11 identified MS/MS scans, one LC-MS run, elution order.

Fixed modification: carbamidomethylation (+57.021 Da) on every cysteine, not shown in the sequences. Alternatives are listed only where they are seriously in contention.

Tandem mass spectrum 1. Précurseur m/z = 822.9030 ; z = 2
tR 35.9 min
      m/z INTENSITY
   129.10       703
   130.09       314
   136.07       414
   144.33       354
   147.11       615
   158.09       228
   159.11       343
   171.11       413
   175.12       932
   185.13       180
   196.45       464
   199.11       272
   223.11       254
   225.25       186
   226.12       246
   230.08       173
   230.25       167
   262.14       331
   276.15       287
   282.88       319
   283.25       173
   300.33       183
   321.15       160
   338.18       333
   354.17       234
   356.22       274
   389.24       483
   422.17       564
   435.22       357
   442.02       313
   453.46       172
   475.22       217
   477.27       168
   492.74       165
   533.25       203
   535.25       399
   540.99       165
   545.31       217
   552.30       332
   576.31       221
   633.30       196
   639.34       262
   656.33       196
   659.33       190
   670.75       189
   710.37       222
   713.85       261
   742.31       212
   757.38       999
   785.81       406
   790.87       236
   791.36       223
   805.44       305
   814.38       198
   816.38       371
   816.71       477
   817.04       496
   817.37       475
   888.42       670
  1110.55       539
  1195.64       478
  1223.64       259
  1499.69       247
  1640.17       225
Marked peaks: 757.38 b(7), 129.10 y(1)-H2O, 888.42 y(7), 147.11 y(1), 422.17 y(3), 1110.55 b(10), 1195.64 a(11), 535.25 y(4), 262.14 y(2), 130.09 y(1)-NH3, 1223.64 b(11), 354.17 int PQQ, 791.36 y(6), 742.31 int PQQICD, 814.38 precursor-NH3(2+), 656.33 b(6)
Interpretation: AREEGLTPQQICDK [99%]
Elemental formula: C67H113N21O25S | Precursor mass error: -1.4 ppm | Matched intensity: 33% | Protein match: Methionine--tRNA ligase, cytoplasmic (MARS1, A0A671Y775) | Residues whose order the peaks leave open: A1-L6

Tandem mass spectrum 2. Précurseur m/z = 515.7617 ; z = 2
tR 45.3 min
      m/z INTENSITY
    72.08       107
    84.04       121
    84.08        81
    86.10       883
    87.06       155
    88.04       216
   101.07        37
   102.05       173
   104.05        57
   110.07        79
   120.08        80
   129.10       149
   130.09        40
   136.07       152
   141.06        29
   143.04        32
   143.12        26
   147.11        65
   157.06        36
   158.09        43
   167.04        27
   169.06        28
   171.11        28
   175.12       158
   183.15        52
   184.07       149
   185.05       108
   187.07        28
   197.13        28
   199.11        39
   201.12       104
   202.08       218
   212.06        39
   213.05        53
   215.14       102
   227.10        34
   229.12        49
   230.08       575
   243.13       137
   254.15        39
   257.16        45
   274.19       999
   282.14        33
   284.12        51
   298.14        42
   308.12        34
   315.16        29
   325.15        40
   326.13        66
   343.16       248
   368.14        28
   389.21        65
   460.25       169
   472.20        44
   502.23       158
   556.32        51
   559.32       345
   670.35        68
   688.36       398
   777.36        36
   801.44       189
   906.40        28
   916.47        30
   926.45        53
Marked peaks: 274.19 y(2), 86.10 Imm-L/I, 230.08 b(2), 688.36 y(6), 559.32 y(5), 343.16 b(3), 202.08 a(2), 88.04 Imm-D, 801.44 y(7), 102.05 Imm-E, 460.25 y(4), 175.12 y(1), 87.06 a(1), 243.13 int LE, 84.04 Imm-E-H2O, 72.08 Imm-V, 201.12 int DL-CO, 215.14 int LE-CO, 670.35 y(6)-H2O, 326.13 b(3)-NH3, 389.21 y(3), 213.05 b(2)-NH3, 229.12 int DL, 257.16 y(2)-NH3, 472.20 b(4), 158.09 y(1)-NH3, 325.15 b(3)-H2O, 212.06 b(2)-H2O, 916.47 y(8), 315.16 a(3), 171.11 int VA, 187.07 int AD, 143.12 int VA-CO
Interpretation: NDLEVADVR [99%]
Elemental formula: C42H71N13O17 | Precursor mass error: -0.2 ppm | Matched intensity: 76% | Protein match: Nucleolin (ncl, A0A671Z3U5) | Residues whose order the peaks leave open: none

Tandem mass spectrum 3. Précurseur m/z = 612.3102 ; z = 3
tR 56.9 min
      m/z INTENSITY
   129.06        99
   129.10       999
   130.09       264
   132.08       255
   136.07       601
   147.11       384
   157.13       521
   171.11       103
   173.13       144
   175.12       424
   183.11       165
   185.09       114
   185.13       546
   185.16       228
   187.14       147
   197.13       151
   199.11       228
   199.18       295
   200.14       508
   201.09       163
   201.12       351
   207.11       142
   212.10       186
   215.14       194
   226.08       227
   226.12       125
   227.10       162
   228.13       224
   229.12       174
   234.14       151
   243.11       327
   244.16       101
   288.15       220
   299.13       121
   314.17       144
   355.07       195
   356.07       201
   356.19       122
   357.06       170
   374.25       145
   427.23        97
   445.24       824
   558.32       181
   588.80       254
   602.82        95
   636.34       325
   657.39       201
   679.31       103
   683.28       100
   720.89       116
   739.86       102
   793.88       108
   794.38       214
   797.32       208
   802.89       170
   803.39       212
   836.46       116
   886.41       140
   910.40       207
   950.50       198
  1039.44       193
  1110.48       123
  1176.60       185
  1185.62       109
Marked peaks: 129.10 y(1)-H2O, 445.24 y(4), 136.07 Imm-Y, 147.11 y(1), 199.18 a(2), 130.09 y(1)-NH3, 657.39 y(6), 558.32 y(5), 234.14 y(2), 886.41 b(8), 299.13 int PNS, 427.23 y(4)-H2O
Interpretation: IIDKEGDDYEVIPNSK [90%]
Elemental formula: C80H127N19O30 | Precursor mass error: +5.0 ppm | Matched intensity: 29% | Protein match: Structural maintenance of chromosomes protein (SMC4, A0A671UXY6) | Residues whose order the peaks leave open: I1-D8, Y9-E10, P13-N14

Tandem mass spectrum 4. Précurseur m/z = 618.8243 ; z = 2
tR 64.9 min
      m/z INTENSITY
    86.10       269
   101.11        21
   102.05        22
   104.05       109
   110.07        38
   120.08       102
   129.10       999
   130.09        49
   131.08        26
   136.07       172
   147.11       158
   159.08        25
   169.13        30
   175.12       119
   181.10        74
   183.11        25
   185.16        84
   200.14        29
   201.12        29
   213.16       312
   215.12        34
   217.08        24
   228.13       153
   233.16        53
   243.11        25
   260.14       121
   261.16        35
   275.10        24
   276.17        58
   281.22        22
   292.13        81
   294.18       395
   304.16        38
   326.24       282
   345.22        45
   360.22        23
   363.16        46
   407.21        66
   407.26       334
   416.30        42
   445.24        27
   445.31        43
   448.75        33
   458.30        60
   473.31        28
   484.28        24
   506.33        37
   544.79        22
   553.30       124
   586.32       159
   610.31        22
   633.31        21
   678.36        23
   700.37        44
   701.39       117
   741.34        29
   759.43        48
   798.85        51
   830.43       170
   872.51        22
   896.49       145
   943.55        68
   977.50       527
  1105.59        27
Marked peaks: 977.50 y(8), 294.18 y(5)(2+), 86.10 Imm-L/I, 830.43 y(7), 553.30 y(9)(2+), 260.14 b(2), 175.12 y(1), 701.39 y(6), 104.05 Imm-M, 120.08 Imm-F, 407.21 b(3), 458.30 y(4), 345.22 y(3), 1105.59 y(9), 243.11 b(2)-NH3, 544.79 y(9)-NH3(2+), 102.05 Imm-E, 610.31 precursor-NH3(2+), 101.11 Imm-K
Interpretation: MKFENELAVR [99%]
Elemental formula: C54H89N15O16S | Precursor mass error: +0.6 ppm | Matched intensity: 37% | Protein match: Keratin 97 (LOC115578798, A0A671TRP5) | Residues whose order the peaks leave open: A8-V9

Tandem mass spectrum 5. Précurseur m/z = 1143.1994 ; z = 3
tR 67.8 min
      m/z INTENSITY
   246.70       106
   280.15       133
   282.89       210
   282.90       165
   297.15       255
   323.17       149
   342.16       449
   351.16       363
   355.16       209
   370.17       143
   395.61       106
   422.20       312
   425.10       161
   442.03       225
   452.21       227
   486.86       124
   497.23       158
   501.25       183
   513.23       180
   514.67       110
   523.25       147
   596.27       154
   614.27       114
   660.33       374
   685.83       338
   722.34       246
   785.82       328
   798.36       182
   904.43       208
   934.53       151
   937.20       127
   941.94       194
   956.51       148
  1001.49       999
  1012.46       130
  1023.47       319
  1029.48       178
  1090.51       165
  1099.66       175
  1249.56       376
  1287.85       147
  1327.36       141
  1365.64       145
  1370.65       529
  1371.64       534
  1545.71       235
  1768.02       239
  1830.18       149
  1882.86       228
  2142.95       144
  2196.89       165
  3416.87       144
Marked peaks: 1001.49 y(9), 1371.64 y(13)+i, 1370.65 y(13), 342.16 y(3), 1249.56 b(13), 660.33 int PPSSYK, 351.16 b(4)-H2O, 685.83 y(13)(2+), 1023.47 b(11), 422.20 b(5)-H2O, 297.15 int PQA, 1545.71 b(16), 1882.86 y(18), 452.21 int PQPE, 355.16 int QPE, 904.43 y(8), 941.94 y(18)(2+), 501.25 y(9)(2+), 798.36 b(9), 513.23 int PEQAS, 596.27 b(7)-H2O, 323.17 int PQP, 523.25 int PEPQA, 370.17 int PGTN, 614.27 b(7)
Interpretation: EPAAASSPSPQPEPQAPEQASPGTNPPSSYKPEP [90%]
Elemental formula: C148H223N39O55 | Precursor mass error: -2.6 ppm | Matched intensity: 63% | Protein match: ATP-dependent Clp protease proteolytic subunit (CLPP, A0A671TYB9) | Residues whose order the peaks leave open: E1-S7, P8-S9, P10-Q11, P12-E13, P14-A16, P17-S21, P22-N25, P27-K31, P32-P34

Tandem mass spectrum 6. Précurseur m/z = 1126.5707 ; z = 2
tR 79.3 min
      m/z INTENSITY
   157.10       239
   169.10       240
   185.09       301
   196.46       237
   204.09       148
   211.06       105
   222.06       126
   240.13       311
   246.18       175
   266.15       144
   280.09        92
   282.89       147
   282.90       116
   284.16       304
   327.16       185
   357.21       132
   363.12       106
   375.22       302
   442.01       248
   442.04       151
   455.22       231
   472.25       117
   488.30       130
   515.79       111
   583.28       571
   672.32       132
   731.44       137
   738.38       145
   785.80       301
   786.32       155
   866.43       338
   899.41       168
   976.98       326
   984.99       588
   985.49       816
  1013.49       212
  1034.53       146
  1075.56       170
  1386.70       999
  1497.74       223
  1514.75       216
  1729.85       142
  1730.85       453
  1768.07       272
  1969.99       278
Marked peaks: 1386.70 y(12), 985.49 y(18)(2+)+i, 984.99 y(18)(2+), 583.28 int PAASQQ, 866.43 b(9), 240.13 int PAA, 284.16 b(3), 375.22 y(3), 185.09 b(2), 169.10 int PA, 157.10 a(2), 455.22 int PAASQ, 1497.74 y(13)-NH3, 1514.75 y(13), 327.16 int PAAS, 246.18 y(2), 1034.53 y(19)(2+), 738.38 b(8), 266.15 b(3)-H2O, 1729.85 y(15), 357.21 y(3)-H2O, 488.30 y(4)
Interpretation: SPVPAASQQPSQSEQELIEVK [90%]
Elemental formula: C96H158N26O36 | Precursor mass error: -2.8 ppm | Matched intensity: 62% | Protein match: Translocated promoter region, nuclear basket protein (TPR, A0A671VJL2) | Residues whose order the peaks leave open: S1-P2, P4-A6, S7-Q8, P10-L17, V20-K21

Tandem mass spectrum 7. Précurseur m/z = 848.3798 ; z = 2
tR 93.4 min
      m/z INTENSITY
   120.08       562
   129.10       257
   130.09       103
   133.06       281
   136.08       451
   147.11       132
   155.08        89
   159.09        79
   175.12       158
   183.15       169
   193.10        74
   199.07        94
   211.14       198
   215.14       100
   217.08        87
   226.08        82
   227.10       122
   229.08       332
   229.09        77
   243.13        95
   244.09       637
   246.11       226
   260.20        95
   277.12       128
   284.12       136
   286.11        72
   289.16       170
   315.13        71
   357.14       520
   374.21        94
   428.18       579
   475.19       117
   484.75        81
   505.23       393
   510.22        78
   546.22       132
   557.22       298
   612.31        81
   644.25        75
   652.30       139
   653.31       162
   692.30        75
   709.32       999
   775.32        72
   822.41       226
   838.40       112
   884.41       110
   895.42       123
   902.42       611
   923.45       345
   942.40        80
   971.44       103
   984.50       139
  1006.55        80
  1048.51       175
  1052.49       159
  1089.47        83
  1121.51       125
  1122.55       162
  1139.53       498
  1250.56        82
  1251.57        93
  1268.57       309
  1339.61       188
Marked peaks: 709.32 y(6), 244.09 int DQ, 428.18 b(4), 120.08 Imm-F, 357.14 b(3), 1139.53 y(10), 505.23 y(4), 923.45 y(8), 229.08 b(2), 1268.57 y(11), 557.22 b(5), 822.41 y(7), 1339.61 y(12), 289.16 y(2), 1052.49 y(9), 175.12 y(1), 652.30 y(5), 1121.51 y(10)-H2O, 215.14 int TI, 199.07 int ES-H2O, 1251.57 y(11)-H2O+i, 217.08 int ES, 1250.56 y(11)-H2O, 644.25 b(6), 315.13 int DQA
Interpretation: (+42.01)-ADQAESETIGFSENR [99%]
Elemental formula: C69H106N20O30 | Precursor mass error: +3.9 ppm | Matched intensity: 57% | Protein match: Transcription elongation regulator 1 (TCERG1, A0A671VSI0) | Residues whose order the peaks leave open: A1-D2, S12-E13
Likely also present: ELREGSPDSPATDVFSYSEEAEK/3 at m/z 848.39, with 147.11 y(1), 243.13 b(2), 692.30 y(6), 884.41 b(8), 942.40 y(8), 971.44 b(9), 1089.47 y(9)

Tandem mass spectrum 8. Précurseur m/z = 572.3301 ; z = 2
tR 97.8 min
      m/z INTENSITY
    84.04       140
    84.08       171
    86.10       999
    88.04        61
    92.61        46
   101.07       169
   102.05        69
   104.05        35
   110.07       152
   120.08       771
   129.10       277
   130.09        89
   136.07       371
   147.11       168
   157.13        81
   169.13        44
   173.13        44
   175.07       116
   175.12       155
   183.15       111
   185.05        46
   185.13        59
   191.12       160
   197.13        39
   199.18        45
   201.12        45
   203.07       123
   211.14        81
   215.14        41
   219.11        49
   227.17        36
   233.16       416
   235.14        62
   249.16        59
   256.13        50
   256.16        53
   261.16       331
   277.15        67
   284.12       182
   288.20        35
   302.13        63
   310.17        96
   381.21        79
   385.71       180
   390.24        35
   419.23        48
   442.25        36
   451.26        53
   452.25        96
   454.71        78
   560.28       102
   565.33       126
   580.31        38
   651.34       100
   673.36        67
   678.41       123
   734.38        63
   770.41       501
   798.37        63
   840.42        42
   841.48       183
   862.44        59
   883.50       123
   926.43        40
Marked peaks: 86.10 Imm-L/I, 120.08 Imm-F, 770.41 y(7), 233.16 a(2), 261.16 b(2), 385.71 y(7)(2+), 175.12 y(1), 883.50 y(8), 183.15 int LP-CO, 560.28 y(5), 211.14 int LP, 673.36 y(6), 201.12 int LS, 199.18 int IL-CO, 173.13 int LS-CO, 227.17 int IL, 442.25 y(8)(2+)
Interpretation: FILPLSNSPR [99%]
Elemental formula: C53H86N14O14 | Precursor mass error: +0.7 ppm | Matched intensity: 48% | Protein match: poly(ADP-ribose) glycohydrolase (PARG, A0A671Y3X9) | Residues whose order the peaks leave open: F1-I2, S6-P9
Likely also present: DSVYILAAYK/2 at m/z 571.81, with 147.11 y(1), 203.07 b(2), 302.13 b(3), 310.17 y(2), 381.21 y(3), 452.25 y(4), 565.33 y(5), 678.41 y(6), 841.48 y(7)

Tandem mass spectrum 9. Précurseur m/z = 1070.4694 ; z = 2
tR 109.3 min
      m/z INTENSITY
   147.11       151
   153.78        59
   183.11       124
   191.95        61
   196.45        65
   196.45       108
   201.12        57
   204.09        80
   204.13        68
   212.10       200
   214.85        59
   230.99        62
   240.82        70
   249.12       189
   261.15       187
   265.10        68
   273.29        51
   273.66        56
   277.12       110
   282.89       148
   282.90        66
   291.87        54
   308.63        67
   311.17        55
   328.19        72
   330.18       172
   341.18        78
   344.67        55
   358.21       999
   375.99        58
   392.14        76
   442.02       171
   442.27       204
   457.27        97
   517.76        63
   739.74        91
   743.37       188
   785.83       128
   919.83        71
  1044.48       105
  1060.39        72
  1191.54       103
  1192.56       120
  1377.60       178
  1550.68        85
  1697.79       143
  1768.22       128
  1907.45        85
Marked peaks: 358.21 y(3), 261.15 y(2), 1377.60 y(12), 330.18 b(3)-H2O, 147.11 y(1), 183.11 b(2)-H2O, 1044.48 y(9), 1191.54 y(10), 457.27 y(4), 341.18 y(3)-NH3, 392.14 int FED, 201.12 b(2)
Interpretation: VTFEDGNGEFDLDDEVPNK [90%]
Elemental formula: C92H134N22O37 | Precursor mass error: -1.8 ppm | Matched intensity: 40% | Protein match: CD2 antigen cytoplasmic tail-binding protein 2 (cd2bp2, A0A671YD74) | Residues whose order the peaks leave open: V1-T2, F3-N7, G8-E9, D11-E15

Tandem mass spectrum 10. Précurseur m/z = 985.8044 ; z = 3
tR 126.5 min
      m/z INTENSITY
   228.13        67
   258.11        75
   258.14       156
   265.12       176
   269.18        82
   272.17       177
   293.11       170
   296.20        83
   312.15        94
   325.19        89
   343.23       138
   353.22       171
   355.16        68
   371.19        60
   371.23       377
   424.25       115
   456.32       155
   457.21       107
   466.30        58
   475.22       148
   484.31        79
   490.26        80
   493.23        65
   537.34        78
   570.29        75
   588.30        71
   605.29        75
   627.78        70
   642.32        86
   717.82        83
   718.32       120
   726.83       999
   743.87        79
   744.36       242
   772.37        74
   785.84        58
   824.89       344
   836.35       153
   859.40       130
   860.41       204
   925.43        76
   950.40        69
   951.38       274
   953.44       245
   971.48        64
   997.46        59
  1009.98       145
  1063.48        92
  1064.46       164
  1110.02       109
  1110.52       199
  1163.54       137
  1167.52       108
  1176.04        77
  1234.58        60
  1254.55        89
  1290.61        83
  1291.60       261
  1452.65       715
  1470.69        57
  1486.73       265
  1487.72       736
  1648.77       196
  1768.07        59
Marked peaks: 726.83 y(16)(2+), 1452.65 y(16), 824.89 y(18)(2+), 953.44 y(21)(2+), 860.41 y(19)(2+), 1110.52 y(24)(2+)+i, 1648.77 y(18), 272.17 y(2), 265.12 a(2), 293.11 b(2), 475.22 b(4)-H2O, 1009.98 y(22)(2+), 859.40 y(9), 718.32 y(16)-NH3(2+), 1110.02 y(24)(2+), 1167.52 y(13), 1254.55 y(14), 717.82 y(16)-H2O(2+), 258.11 int GEA, 772.37 y(8), 588.30 b(5)-H2O, 627.78 y(14)(2+), 355.16 int GEAP, 493.23 b(4), 371.19 int AELG
Interpretation: EYLSLMAELGEAPVPTSGGGHSSNQGGGPR [90%]
Elemental formula: C124H195N37O45S | Precursor mass error: +2.9 ppm | Matched intensity: 48% | Protein match: Branchpoint-bridging protein (SF1, A0A671VE23) | Residues whose order the peaks leave open: E1-Y2, L3-S4, L5-M6, A7-E8, G10-E11, P13-V14, P15-T16, G18-H21, S23-G28, P29-R30

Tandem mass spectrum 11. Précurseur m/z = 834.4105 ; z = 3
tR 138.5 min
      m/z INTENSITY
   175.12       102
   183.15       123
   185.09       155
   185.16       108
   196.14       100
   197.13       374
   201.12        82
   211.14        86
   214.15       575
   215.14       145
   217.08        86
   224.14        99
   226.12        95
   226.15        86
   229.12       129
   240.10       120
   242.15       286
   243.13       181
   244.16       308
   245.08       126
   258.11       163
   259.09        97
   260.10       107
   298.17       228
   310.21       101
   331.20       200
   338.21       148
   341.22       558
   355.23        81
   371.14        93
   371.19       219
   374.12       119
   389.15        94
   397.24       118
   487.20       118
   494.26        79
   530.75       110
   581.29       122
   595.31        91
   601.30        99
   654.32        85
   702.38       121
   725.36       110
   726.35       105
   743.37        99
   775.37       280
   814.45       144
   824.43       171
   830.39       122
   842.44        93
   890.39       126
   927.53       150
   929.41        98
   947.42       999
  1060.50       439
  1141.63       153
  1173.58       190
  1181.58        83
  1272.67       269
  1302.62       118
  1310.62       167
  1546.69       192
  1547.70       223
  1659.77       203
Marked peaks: 947.42 y(9), 214.15 a(2), 1060.50 y(10), 244.16 y(2), 242.15 b(2), 775.37 y(7), 1547.70 y(14)+i, 371.19 int IEQ, 1659.77 y(15), 331.20 y(3), 1546.69 y(14), 1173.58 y(11), 243.13 int IE, 824.43 b(7)-H2O, 1310.62 b(11)-H2O, 258.11 int EQ, 338.21 b(3)-NH3, 215.14 int IE-CO, 229.12 int ID, 890.39 y(8), 245.08 int DE, 830.39 y(15)(2+), 581.29 y(5), 240.10 int EQ-H2O, 374.12 int DEE, 1302.62 y(12), 487.20 int IDEE, 725.36 b(6)-H2O, 530.75 y(10)(2+), 260.10 int QM, 224.14 b(2)-H2O, 743.37 b(6), 929.41 y(9)-H2O, 259.09 int EE, 389.15 int EQM, 371.14 int EQM-H2O, 842.44 b(7), 595.31 b(5)-NH3, 226.15 y(2)-H2O, 217.08 int DE-CO, 1181.58 b(10)-H2O, 201.12 int ID-CO, 355.23 b(3), 494.26 y(4)
Interpretation: QIIEQMVIDEELLGDGHSYSPK [99%]
Elemental formula: C109H173N27O38S | Precursor mass error: -2.4 ppm | Matched intensity: 70% | Residues whose order the peaks leave open: Q1-I2, E4-M6, D9-E10, G16-H17, P21-K22
Likely also present: SPLVMDVLNIQGVQR/2 at m/z 834.96, with 175.12 y(1), 185.09 b(2), 298.17 b(3), 397.24 b(4), 814.45 y(7), 927.53 y(8), 1141.63 y(10), 1272.67 y(11)

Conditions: The sample comes from Sparus aurata. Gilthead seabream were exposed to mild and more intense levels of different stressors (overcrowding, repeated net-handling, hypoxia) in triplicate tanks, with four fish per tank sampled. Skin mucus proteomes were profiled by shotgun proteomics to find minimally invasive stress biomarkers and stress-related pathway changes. Digestion: trypsin. Measured on Q Exactive.